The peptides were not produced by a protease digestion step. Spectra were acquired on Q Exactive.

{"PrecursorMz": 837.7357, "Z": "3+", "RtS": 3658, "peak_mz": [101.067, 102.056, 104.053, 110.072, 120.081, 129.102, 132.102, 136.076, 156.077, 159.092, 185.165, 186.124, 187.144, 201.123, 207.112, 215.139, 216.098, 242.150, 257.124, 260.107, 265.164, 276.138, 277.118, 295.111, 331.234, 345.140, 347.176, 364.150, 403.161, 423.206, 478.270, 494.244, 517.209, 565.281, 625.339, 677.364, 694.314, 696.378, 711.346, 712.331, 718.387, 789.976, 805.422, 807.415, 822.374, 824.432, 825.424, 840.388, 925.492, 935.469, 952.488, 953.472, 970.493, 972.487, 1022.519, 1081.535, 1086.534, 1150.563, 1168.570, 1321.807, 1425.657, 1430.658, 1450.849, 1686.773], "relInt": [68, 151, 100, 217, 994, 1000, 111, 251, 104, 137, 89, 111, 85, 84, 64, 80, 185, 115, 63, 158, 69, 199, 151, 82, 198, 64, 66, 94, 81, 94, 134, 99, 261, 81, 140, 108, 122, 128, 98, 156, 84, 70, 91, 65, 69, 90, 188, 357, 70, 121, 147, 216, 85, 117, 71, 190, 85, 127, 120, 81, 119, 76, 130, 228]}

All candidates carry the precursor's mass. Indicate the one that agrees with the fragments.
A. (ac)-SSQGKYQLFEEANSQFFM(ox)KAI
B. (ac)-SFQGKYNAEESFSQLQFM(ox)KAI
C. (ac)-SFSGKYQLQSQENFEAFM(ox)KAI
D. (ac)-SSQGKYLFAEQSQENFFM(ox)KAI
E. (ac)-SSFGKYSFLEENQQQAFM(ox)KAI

Which one? C, (ac)-SFSGKYQLQSQENFEAFM(ox)KAI.

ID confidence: 99%
Labelled peaks: y1 at 132.102, y3 at 331.234, y4 at 478.270, y5 at 625.339, y6 at 696.378, y7 at 825.424, y8 at 972.487, y9 at 1086.534, y12 at 1430.658, b2 at 277.118, b3 at 364.150, b6 at 712.331, b7 at 840.388, b8 at 953.472, b9 at 1081.535, b10 at 1168.570, b12 at 1425.657, b14 at 1686.773, y7-H2O at 807.415, b4-H2O at 403.161, b6-H2O at 694.314, b7-H2O at 822.374, b8-H2O at 935.469, b10-H2O at 1150.563, a1 at 102.056, internal-GK at 186.124, internal-QS at 216.098, internal-QL at 242.150, internal-M(ox)K at 276.138, internal-FM(ox) at 295.111, internal-SQE at 345.140, internal-M(ox)KA at 347.176, internal-FM(ox)K at 423.206, internal-AFM(ox)K at 494.244, Imm-M at 104.053, Imm-F at 120.081, Imm-Y at 136.076